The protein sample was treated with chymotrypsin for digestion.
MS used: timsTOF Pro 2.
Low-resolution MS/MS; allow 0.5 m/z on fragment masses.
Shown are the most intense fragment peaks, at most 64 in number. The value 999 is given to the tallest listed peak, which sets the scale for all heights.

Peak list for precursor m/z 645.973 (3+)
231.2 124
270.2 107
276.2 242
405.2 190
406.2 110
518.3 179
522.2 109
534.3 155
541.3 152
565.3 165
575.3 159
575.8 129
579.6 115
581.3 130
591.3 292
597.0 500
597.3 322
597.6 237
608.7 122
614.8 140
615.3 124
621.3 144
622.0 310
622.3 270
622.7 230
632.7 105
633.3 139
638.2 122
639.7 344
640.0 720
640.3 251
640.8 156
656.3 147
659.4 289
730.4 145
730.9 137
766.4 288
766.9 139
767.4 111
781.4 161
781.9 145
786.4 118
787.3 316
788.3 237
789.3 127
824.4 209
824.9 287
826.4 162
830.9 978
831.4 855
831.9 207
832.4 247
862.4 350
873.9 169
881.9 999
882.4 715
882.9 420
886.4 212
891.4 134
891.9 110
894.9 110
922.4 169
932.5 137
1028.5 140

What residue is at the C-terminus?
Histidine, written H.

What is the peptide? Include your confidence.
FKESESVDKVMDQKEH (confidence 99%)

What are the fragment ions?
541.3  y4
656.3  y5 +D
787.3  y6 +M
886.4  y7 +V
565.3  y9 2+ +DK
614.8  y10 2+ +V
766.4  y13 2+ +SES
830.9  y14 2+ +E
894.9  y15 2+ +K
597.0  y15 3+
276.2  b2 +FK
405.2  b3 +E
621.3  b5 +SE
922.4  b8 +SVD
575.3  b10 2+ +KV
826.4  b14 2+
881.9  b15-H2O 2+
640.0  p-H2O 3+

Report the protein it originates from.
Heterogeneous nuclear ribonucleoprotein D0 (HNRNPD, Q14103), residues 145 to 160.

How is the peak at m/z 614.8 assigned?
Ion y10 2+ is the peak at m/z 614.8: the last 10 residues (VDKVMDQKEH), charge 2+.

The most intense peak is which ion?
What appears at m/z 881.9 is b15-H2O 2+, namely the first 15 residues (FKESESVDKVMDQKE), charge 2+ after loss of water.

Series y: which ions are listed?
y4, y5, y6, y7, y9, y10, y13, y14 and y15.